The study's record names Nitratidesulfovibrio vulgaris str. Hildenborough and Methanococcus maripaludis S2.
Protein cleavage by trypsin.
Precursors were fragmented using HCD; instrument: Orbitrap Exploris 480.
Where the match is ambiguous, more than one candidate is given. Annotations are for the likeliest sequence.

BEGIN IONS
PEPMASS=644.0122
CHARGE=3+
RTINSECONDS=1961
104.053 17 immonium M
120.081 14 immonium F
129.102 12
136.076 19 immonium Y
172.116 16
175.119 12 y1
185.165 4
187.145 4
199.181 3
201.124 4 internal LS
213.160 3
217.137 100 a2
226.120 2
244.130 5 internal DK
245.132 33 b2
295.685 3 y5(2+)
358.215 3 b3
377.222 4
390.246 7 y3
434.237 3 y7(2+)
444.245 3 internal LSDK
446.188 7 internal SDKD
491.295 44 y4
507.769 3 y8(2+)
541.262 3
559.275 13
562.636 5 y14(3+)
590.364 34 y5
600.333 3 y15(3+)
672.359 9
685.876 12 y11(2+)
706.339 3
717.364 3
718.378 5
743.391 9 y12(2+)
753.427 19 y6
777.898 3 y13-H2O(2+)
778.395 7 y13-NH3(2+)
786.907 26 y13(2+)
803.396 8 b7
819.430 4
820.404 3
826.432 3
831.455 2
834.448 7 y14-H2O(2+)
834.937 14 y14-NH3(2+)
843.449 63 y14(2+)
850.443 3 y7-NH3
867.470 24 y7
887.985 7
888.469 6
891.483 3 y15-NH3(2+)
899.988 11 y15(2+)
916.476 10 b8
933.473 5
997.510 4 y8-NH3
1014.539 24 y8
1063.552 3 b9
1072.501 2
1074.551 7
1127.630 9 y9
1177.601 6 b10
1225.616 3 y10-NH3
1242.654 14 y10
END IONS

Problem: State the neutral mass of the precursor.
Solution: 1929.015 Da. Working: subtract the proton mass 1.00728 from the m/z, then multiply by 3.

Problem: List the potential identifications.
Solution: MILSDKDIFNYVTSKR
Posterior probability: 99%